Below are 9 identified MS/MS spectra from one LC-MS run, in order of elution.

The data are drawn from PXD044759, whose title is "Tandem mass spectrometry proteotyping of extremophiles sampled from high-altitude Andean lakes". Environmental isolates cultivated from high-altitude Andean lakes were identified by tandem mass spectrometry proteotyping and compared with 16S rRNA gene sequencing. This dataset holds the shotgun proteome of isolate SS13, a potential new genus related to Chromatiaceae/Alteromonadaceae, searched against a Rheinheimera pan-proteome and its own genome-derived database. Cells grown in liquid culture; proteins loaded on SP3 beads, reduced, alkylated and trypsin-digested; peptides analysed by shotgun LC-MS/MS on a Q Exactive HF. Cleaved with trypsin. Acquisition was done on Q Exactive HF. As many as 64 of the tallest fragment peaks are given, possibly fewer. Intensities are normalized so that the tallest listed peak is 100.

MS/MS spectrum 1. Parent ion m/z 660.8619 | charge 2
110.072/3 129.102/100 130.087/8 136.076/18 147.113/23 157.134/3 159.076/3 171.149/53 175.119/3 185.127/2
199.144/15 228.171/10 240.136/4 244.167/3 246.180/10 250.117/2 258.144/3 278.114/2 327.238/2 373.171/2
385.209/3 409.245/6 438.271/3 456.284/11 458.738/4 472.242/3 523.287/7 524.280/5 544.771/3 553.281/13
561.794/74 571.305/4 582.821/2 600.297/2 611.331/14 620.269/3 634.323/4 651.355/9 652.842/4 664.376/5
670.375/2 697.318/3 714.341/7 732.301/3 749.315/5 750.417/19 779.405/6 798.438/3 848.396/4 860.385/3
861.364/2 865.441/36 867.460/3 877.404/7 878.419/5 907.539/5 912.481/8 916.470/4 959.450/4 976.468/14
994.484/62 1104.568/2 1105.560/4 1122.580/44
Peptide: VVKEDVQNYVK [very strong, 99%]
Assigned peaks:
110.072/3 [?] 129.102/100 [y1-H2O] 130.087/8 [y1-NH3] 136.076/18 [imm. Y] 147.113/23 [y1] 157.134/3 [?] 159.076/3 [?] 171.149/53 [a2] 175.119/3 [?] 185.127/2 [?]
199.144/15 [b2] 228.171/10 [y2-H2O] 240.136/4 [int. KE-H2O] 244.167/3 [?] 246.180/10 [y2] 250.117/2 [int. NY-CO] 258.144/3 [int. KE] 278.114/2 [int. NY] 327.238/2 [b3] 373.171/2 [int. KED]
385.209/3 [?] 409.245/6 [y3] 438.271/3 [b4-H2O] 456.284/11 [b4] 458.738/4 [?] 472.242/3 [int. VKED] 523.287/7 [y4] 524.280/5 [?] 544.771/3 [?] 553.281/13 [y9-NH3++]
561.794/74 [y9++] 571.305/4 [b5] 582.821/2 [?] 600.297/2 [?] 611.331/14 [y10++] 620.269/3 [?] 634.323/4 [y5-NH3] 651.355/9 [y5] 652.842/4 [?] 664.376/5 [?]
670.375/2 [b6] 697.318/3 [?] 714.341/7 [?] 732.301/3 [?] 749.315/5 [?] 750.417/19 [y6] 779.405/6 [?] 798.438/3 [b7] 848.396/4 [?] 860.385/3 [?]
861.364/2 [?] 865.441/36 [y7] 867.460/3 [?] 877.404/7 [?] 878.419/5 [?] 907.539/5 [?] 912.481/8 [b8] 916.470/4 [?] 959.450/4 [?] 976.468/14 [y8-H2O]
994.484/62 [y8] 1104.568/2 [y9-H2O] 1105.560/4 [y9-NH3] 1122.580/44 [y9]

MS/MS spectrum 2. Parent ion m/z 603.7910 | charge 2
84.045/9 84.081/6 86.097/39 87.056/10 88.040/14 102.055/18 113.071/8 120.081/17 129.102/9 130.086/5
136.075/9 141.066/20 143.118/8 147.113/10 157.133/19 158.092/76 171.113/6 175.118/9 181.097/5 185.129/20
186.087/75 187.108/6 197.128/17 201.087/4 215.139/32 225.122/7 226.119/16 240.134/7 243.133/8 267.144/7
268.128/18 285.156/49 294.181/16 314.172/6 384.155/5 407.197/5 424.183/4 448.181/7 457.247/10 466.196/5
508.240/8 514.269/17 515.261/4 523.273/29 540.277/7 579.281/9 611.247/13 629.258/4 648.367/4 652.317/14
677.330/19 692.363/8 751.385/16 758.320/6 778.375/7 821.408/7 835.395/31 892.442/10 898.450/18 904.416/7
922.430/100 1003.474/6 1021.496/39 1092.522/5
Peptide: NAVSGTYGYFK [very strong, 99%]
Assigned peaks:
84.045/9 [?] 84.081/6 [imm. K-NH3] 86.097/39 [?] 87.056/10 [a1] 88.040/14 [?] 102.055/18 [?] 113.071/8 [?] 120.081/17 [imm. F] 129.102/9 [y1-H2O] 130.086/5 [y1-NH3]
136.075/9 [imm. Y] 141.066/20 [?] 143.118/8 [int. AV-CO] 147.113/10 [y1] 157.133/19 [?] 158.092/76 [a2] 171.113/6 [int. AV] 175.118/9 [?] 181.097/5 [?] 185.129/20 [?]
186.087/75 [b2] 187.108/6 [int. VS] 197.128/17 [?] 201.087/4 [?] 215.139/32 [?] 225.122/7 [?] 226.119/16 [?] 240.134/7 [?] 243.133/8 [?] 267.144/7 [b3-H2O]
268.128/18 [b3-NH3] 285.156/49 [b3] 294.181/16 [y2] 314.172/6 [?] 384.155/5 [int. YGY] 407.197/5 [?] 424.183/4 [?] 448.181/7 [?] 457.247/10 [y3] 466.196/5 [?]
508.240/8 [?] 514.269/17 [y4] 515.261/4 [?] 523.273/29 [?] 540.277/7 [?] 579.281/9 [?] 611.247/13 [?] 629.258/4 [?] 648.367/4 [?] 652.317/14 [?]
677.330/19 [y5] 692.363/8 [?] 751.385/16 [?] 758.320/6 [?] 778.375/7 [y6] 821.408/7 [?] 835.395/31 [y7] 892.442/10 [?] 898.450/18 [?] 904.416/7 [y8-H2O]
922.430/100 [y8] 1003.474/6 [y9-H2O] 1021.496/39 [y9] 1092.522/5 [y10]

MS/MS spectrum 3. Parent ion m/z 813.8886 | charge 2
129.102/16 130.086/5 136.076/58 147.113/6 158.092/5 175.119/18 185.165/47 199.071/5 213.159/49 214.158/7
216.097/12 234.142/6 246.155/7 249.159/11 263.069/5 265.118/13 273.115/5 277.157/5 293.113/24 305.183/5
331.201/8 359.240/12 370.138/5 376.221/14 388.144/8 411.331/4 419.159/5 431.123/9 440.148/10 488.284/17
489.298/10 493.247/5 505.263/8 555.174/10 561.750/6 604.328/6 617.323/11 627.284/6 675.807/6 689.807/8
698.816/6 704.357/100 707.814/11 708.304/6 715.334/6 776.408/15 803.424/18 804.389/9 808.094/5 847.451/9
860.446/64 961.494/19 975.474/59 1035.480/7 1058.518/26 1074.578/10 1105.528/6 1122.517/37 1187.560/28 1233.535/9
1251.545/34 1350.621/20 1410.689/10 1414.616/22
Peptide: VLYEM(+15.99)DGVSEELAR [very strong, 99%]
Assigned peaks:
129.102/16 [?] 130.086/5 [?] 136.076/58 [imm. Y] 147.113/6 [?] 158.092/5 [y1-NH3] 175.119/18 [y1] 185.165/47 [a2] 199.071/5 [?] 213.159/49 [b2] 214.158/7 [?]
216.097/12 [?] 234.142/6 [?] 246.155/7 [y2] 249.159/11 [int. LY-CO] 263.069/5 [int. M(+15.99)D] 265.118/13 [int. YE-CO] 273.115/5 [?] 277.157/5 [int. LY] 293.113/24 [int. YE] 305.183/5 [?]
331.201/8 [?] 359.240/12 [y3] 370.138/5 [?] 376.221/14 [b3] 388.144/8 [?] 411.331/4 [?] 419.159/5 [int. M(+15.99)DGV] 431.123/9 [?] 440.148/10 [int. YEM(+15.99)] 488.284/17 [y4]
489.298/10 [?] 493.247/5 [?] 505.263/8 [b4] 555.174/10 [int. YEM(+15.99)D] 561.750/6 [y10++] 604.328/6 [?] 617.323/11 [y5] 627.284/6 [?] 675.807/6 [y12-CH4SO++] 689.807/8 [?]
698.816/6 [?] 704.357/100 [y6] 707.814/11 [y12++] 708.304/6 [?] 715.334/6 [?] 776.408/15 [?] 803.424/18 [y7] 804.389/9 [?] 808.094/5 [?] 847.451/9 [?]
860.446/64 [y8] 961.494/19 [?] 975.474/59 [y9] 1035.480/7 [?] 1058.518/26 [?] 1074.578/10 [?] 1105.528/6 [?] 1122.517/37 [y10] 1187.560/28 [y11-CH4SO] 1233.535/9 [y11-H2O]
1251.545/34 [y11] 1350.621/20 [y12-CH4SO] 1410.689/10 [?] 1414.616/22 [y12]

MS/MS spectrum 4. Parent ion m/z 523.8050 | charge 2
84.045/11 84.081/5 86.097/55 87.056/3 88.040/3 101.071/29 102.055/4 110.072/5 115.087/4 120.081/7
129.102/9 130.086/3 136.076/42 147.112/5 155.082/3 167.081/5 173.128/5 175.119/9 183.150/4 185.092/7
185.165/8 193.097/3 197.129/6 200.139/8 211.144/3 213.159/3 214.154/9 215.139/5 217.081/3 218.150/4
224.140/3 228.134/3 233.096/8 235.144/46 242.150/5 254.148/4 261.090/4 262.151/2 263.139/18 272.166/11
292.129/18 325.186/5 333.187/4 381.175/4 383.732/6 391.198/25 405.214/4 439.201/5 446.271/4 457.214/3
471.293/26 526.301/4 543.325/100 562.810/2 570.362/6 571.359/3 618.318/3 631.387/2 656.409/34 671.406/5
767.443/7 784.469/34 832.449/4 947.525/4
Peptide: VYQLPLASR [very strong, 99%]
Assigned peaks:
84.045/11 [imm. Q-NH3] 84.081/5 [?] 86.097/55 [imm. L/I] 87.056/3 [?] 88.040/3 [?] 101.071/29 [imm. Q] 102.055/4 [?] 110.072/5 [?] 115.087/4 [?] 120.081/7 [?]
129.102/9 [?] 130.086/3 [?] 136.076/42 [imm. Y] 147.112/5 [?] 155.082/3 [?] 167.081/5 [?] 173.128/5 [?] 175.119/9 [y1] 183.150/4 [int. LP-CO] 185.092/7 [?]
185.165/8 [?] 193.097/3 [?] 197.129/6 [?] 200.139/8 [?] 211.144/3 [int. LP] 213.159/3 [?] 214.154/9 [int. QL-CO] 215.139/5 [?] 217.081/3 [?] 218.150/4 [?]
224.140/3 [?] 228.134/3 [?] 233.096/8 [?] 235.144/46 [a2] 242.150/5 [int. QL] 254.148/4 [?] 261.090/4 [?] 262.151/2 [y2] 263.139/18 [b2] 272.166/11 [y5++]
292.129/18 [int. YQ] 325.186/5 [?] 333.187/4 [y3] 381.175/4 [?] 383.732/6 [y7-H2O++] 391.198/25 [b3] 405.214/4 [int. YQL] 439.201/5 [?] 446.271/4 [y4] 457.214/3 [?]
471.293/26 [?] 526.301/4 [y5-NH3] 543.325/100 [y5] 562.810/2 [?] 570.362/6 [?] 571.359/3 [?] 618.318/3 [?] 631.387/2 [?] 656.409/34 [y6] 671.406/5 [?]
767.443/7 [b7-H2O] 784.469/34 [y7] 832.449/4 [?] 947.525/4 [y8]

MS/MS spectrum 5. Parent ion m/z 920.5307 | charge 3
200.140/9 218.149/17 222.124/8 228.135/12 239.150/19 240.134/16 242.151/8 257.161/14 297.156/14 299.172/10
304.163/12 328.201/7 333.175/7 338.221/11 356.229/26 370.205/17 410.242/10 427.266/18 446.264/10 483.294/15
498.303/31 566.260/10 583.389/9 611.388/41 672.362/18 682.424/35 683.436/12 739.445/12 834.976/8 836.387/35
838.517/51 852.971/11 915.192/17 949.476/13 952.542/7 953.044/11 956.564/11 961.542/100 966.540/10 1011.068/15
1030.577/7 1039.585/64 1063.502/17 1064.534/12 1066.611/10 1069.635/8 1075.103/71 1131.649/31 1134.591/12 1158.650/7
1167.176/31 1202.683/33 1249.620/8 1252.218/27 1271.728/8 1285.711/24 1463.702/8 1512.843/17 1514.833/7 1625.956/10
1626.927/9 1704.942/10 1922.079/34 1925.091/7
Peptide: KQVAAIAGVPAQINISEIRKPELDAK [very strong, 99%]
Assigned peaks:
200.140/9 [y2-H2O] 218.149/17 [y2] 222.124/8 [?] 228.135/12 [int. QV] 239.150/19 [b2-H2O] 240.134/16 [b2-NH3] 242.151/8 [int. QI] 257.161/14 [b2] 297.156/14 [int. PAQ] 299.172/10 [int. QVA]
304.163/12 [?] 328.201/7 [?] 333.175/7 [y3] 338.221/11 [b3-H2O] 356.229/26 [b3] 370.205/17 [?] 410.242/10 [b4-NH3] 427.266/18 [b4] 446.264/10 [y4] 483.294/15 [?]
498.303/31 [b5] 566.260/10 [?] 583.389/9 [a6] 611.388/41 [b6] 672.362/18 [y6] 682.424/35 [b7] 683.436/12 [?] 739.445/12 [b8] 834.976/8 [?] 836.387/35 [?]
838.517/51 [b9] 852.971/11 [?] 915.192/17 [?] 949.476/13 [?] 952.542/7 [y17-H2O++] 953.044/11 [y17-H2O++ isotope] 956.564/11 [y8] 961.542/100 [y17++] 966.540/10 [?] 1011.068/15 [y18++]
1030.577/7 [y19-H2O++] 1039.585/64 [y19++] 1063.502/17 [?] 1064.534/12 [?] 1066.611/10 [?] 1069.635/8 [y9] 1075.103/71 [y20++] 1131.649/31 [y21++] 1134.591/12 [?] 1158.650/7 [y22-NH3++]
1167.176/31 [y22++] 1202.683/33 [y23++] 1249.620/8 [?] 1252.218/27 [y24++] 1271.728/8 [b24++] 1285.711/24 [y11] 1463.702/8 [?] 1512.843/17 [y13] 1514.833/7 [?] 1625.956/10 [?]
1626.927/9 [?] 1704.942/10 [?] 1922.079/34 [y17] 1925.091/7 [?]

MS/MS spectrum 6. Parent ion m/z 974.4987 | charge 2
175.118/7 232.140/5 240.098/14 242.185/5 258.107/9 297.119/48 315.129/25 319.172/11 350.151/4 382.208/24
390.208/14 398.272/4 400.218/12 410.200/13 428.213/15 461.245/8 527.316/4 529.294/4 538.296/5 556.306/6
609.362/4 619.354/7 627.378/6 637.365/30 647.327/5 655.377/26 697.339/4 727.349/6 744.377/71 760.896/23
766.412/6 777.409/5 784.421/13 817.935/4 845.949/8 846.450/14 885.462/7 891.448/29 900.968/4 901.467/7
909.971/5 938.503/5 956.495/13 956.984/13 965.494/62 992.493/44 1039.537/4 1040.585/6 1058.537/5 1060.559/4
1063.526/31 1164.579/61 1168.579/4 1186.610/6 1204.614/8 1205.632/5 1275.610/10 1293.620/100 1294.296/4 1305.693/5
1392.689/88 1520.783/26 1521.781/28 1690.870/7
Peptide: EQGLKVETATFPWAASGR [very strong, 99%]
Assigned peaks:
175.118/7 [y1] 232.140/5 [y2] 240.098/14 [b2-H2O] 242.185/5 [int. LK] 258.107/9 [b2] 297.119/48 [b3-H2O] 315.129/25 [b3] 319.172/11 [y3] 350.151/4 [?] 382.208/24 [?]
390.208/14 [y4] 398.272/4 [int. GLKV] 400.218/12 [a4] 410.200/13 [b4-H2O] 428.213/15 [b4] 461.245/8 [y5] 527.316/4 [?] 529.294/4 [?] 538.296/5 [b5-H2O] 556.306/6 [b5]
609.362/4 [?] 619.354/7 [?] 627.378/6 [a6] 637.365/30 [b6-H2O] 647.327/5 [y6] 655.377/26 [b6] 697.339/4 [?] 727.349/6 [y7-NH3] 744.377/71 [y7] 760.896/23 [y14++]
766.412/6 [b7-H2O] 777.409/5 [?] 784.421/13 [b7] 817.935/4 [?] 845.949/8 [y16++] 846.450/14 [y16++ isotope] 885.462/7 [b8] 891.448/29 [y8] 900.968/4 [y17-H2O++] 901.467/7 [y17-NH3++]
909.971/5 [y17++] 938.503/5 [?] 956.495/13 [b9] 956.984/13 [?] 965.494/62 [parent-H2O++] 992.493/44 [y9] 1039.537/4 [b10-H2O] 1040.585/6 [?] 1058.537/5 [?] 1060.559/4 [?]
1063.526/31 [y10] 1164.579/61 [y11] 1168.579/4 [?] 1186.610/6 [b11-H2O] 1204.614/8 [b11] 1205.632/5 [?] 1275.610/10 [y12-H2O] 1293.620/100 [y12] 1294.296/4 [?] 1305.693/5 [?]
1392.689/88 [y13] 1520.783/26 [y14] 1521.781/28 [y14 isotope] 1690.870/7 [?]

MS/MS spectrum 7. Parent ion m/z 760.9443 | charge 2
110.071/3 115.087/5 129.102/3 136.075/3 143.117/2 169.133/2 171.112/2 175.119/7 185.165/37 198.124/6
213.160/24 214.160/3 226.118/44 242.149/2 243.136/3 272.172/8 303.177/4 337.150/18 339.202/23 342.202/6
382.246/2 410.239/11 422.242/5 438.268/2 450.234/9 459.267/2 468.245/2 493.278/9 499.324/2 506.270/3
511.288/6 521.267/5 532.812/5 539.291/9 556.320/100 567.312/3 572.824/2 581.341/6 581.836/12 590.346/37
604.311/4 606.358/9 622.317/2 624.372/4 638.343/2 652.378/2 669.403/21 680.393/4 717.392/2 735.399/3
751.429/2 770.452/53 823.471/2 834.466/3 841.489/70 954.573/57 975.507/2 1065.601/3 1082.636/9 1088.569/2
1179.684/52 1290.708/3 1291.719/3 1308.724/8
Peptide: VIEPQLATIPGVQR [very strong, 99%]
Assigned peaks:
110.071/3 [?] 115.087/5 [?] 129.102/3 [?] 136.075/3 [?] 143.117/2 [?] 169.133/2 [?] 171.112/2 [?] 175.119/7 [y1] 185.165/37 [a2] 198.124/6 [int. PQ-CO]
213.160/24 [b2] 214.160/3 [?] 226.118/44 [int. PQ] 242.149/2 [int. QL] 243.136/3 [?] 272.172/8 [?] 303.177/4 [y2] 337.150/18 [?] 339.202/23 [int. PQL] 342.202/6 [b3]
382.246/2 [?] 410.239/11 [int. PQLA] 422.242/5 [?] 438.268/2 [?] 450.234/9 [?] 459.267/2 [y4] 468.245/2 [int. IEPQ] 493.278/9 [?] 499.324/2 [?] 506.270/3 [?]
511.288/6 [int. PQLAT] 521.267/5 [?] 532.812/5 [y10-H2O++] 539.291/9 [y5-NH3] 556.320/100 [y5] 567.312/3 [b5] 572.824/2 [?] 581.341/6 [y11-H2O++] 581.836/12 [y11-NH3++] 590.346/37 [y11++]
604.311/4 [?] 606.358/9 [?] 622.317/2 [?] 624.372/4 [int. PQLATI] 638.343/2 [?] 652.378/2 [y6-NH3] 669.403/21 [y6] 680.393/4 [b6] 717.392/2 [?] 735.399/3 [?]
751.429/2 [b7] 770.452/53 [y7] 823.471/2 [y8-H2O] 834.466/3 [b8-H2O] 841.489/70 [y8] 954.573/57 [y9] 975.507/2 [?] 1065.601/3 [y10-NH3] 1082.636/9 [y10] 1088.569/2 [?]
1179.684/52 [y11] 1290.708/3 [y12-H2O] 1291.719/3 [y12-H2O isotope] 1308.724/8 [y12]

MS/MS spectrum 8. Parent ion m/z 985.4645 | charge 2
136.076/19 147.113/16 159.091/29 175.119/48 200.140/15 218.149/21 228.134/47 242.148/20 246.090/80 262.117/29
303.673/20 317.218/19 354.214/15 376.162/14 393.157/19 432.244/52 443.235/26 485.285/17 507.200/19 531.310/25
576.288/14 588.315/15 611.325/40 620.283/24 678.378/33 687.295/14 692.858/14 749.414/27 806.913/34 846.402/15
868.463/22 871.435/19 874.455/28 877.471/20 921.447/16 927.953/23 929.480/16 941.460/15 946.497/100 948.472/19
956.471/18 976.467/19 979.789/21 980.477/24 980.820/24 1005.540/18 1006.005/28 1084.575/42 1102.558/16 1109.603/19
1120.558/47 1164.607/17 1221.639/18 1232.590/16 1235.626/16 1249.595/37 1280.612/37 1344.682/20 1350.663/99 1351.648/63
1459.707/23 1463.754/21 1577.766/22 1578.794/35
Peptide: MNFNLTEDQQAFVDVAK [strong, 90%]
Assigned peaks:
136.076/19 [?] 147.113/16 [y1] 159.091/29 [?] 175.119/48 [?] 200.140/15 [y2-H2O] 218.149/21 [y2] 228.134/47 [?] 242.148/20 [?] 246.090/80 [b2] 262.117/29 [?]
303.673/20 [?] 317.218/19 [y3] 354.214/15 [?] 376.162/14 [int. NFN] 393.157/19 [b3] 432.244/52 [y4] 443.235/26 [?] 485.285/17 [?] 507.200/19 [b4] 531.310/25 [y5]
576.288/14 [?] 588.315/15 [?] 611.325/40 [?] 620.283/24 [b5] 678.378/33 [y6] 687.295/14 [?] 692.858/14 [?] 749.414/27 [y7] 806.913/34 [?] 846.402/15 [?]
868.463/22 [?] 871.435/19 [?] 874.455/28 [?] 877.471/20 [y8] 921.447/16 [?] 927.953/23 [?] 929.480/16 [?] 941.460/15 [?] 946.497/100 [?] 948.472/19 [?]
956.471/18 [?] 976.467/19 [parent-H2O++] 979.789/21 [?] 980.477/24 [?] 980.820/24 [?] 1005.540/18 [y9] 1006.005/28 [?] 1084.575/42 [?] 1102.558/16 [y10-H2O] 1109.603/19 [?]
1120.558/47 [y10] 1164.607/17 [?] 1221.639/18 [?] 1232.590/16 [y11-NH3] 1235.626/16 [?] 1249.595/37 [y11] 1280.612/37 [?] 1344.682/20 [?] 1350.663/99 [y12] 1351.648/63 [?]
1459.707/23 [?] 1463.754/21 [y13] 1577.766/22 [y14] 1578.794/35 [?]

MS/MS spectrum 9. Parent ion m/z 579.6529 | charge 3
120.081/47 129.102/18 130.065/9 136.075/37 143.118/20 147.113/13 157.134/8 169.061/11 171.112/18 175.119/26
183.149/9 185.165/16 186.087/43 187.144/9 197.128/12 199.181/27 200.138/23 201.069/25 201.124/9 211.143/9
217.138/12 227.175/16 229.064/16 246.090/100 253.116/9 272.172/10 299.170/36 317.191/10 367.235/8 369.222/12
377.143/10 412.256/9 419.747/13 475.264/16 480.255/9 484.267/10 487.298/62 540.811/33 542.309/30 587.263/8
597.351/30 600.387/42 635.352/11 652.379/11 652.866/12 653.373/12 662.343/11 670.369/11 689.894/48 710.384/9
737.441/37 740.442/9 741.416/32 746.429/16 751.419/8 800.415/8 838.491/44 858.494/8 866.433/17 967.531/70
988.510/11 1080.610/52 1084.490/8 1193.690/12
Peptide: MNIGQILETHLGLAAR [very strong, 99%]
Assigned peaks:
120.081/47 [?] 129.102/18 [?] 130.065/9 [?] 136.075/37 [?] 143.118/20 [int. IG-CO] 147.113/13 [?] 157.134/8 [?] 169.061/11 [?] 171.112/18 [int. IG] 175.119/26 [y1]
183.149/9 [?] 185.165/16 [?] 186.087/43 [int. GQ] 187.144/9 [?] 197.128/12 [?] 199.181/27 [int. IL-CO] 200.138/23 [?] 201.069/25 [?] 201.124/9 [?] 211.143/9 [?]
217.138/12 [?] 227.175/16 [int. IL] 229.064/16 [b2-NH3] 246.090/100 [b2] 253.116/9 [?] 272.172/10 [?] 299.170/36 [int. IGQ] 317.191/10 [y3] 367.235/8 [?] 369.222/12 [y7++]
377.143/10 [?] 412.256/9 [int. IGQI] 419.747/13 [y8++] 475.264/16 [y9-H2O++] 480.255/9 [?] 484.267/10 [y9++] 487.298/62 [y5] 540.811/33 [y10++] 542.309/30 [?] 587.263/8 [?]
597.351/30 [y11++] 600.387/42 [y6] 635.352/11 [?] 652.379/11 [y12-H2O++] 652.866/12 [y12-NH3++] 653.373/12 [y12-NH3++ isotope] 662.343/11 [?] 670.369/11 [?] 689.894/48 [y13++] 710.384/9 [?]
737.441/37 [y7] 740.442/9 [?] 741.416/32 [?] 746.429/16 [y14++] 751.419/8 [?] 800.415/8 [?] 838.491/44 [y8] 858.494/8 [?] 866.433/17 [?] 967.531/70 [y9]
988.510/11 [?] 1080.610/52 [y10] 1084.490/8 [?] 1193.690/12 [y11]